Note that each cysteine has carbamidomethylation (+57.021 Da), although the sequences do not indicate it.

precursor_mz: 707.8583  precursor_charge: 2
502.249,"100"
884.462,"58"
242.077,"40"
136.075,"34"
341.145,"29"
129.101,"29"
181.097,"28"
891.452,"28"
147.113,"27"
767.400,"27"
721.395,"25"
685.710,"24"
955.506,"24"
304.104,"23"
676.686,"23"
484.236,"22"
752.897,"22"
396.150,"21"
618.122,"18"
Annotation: y1+ (147.113) | y4+ (502.249) | y8+ (884.462) | y9+ (955.506) | y1-H2O+ (129.101) | y4-H2O+ (484.236) | b3-H2O+ (242.077) | b4-H2O+ (341.145)
ID: DGSVTAPATIPEEK, 90%
PTMs: none
Elemental formula: C60H99N15O24
Error: +2.3 ppm
Backbone bonds with an ion: 4 of 13
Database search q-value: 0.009
Source protein: Phosphatidate cytidylyltransferase (ASPBRDRAFT_195615, A0A1L9UMY5)
Protein's organism: Aspergillus brasiliensis
Observed mass: 1413.702 Da

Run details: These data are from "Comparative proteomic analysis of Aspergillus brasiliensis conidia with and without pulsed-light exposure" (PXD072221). Sample source (organism): Aspergillus brasiliensis CBS 101740. Conditions of this sample: strain: CBS 101740; material: conidia; treatment: untreated control; dose: 0 J/cm2. The digest was prepared with trypsin. Spectra from Q Exactive HF.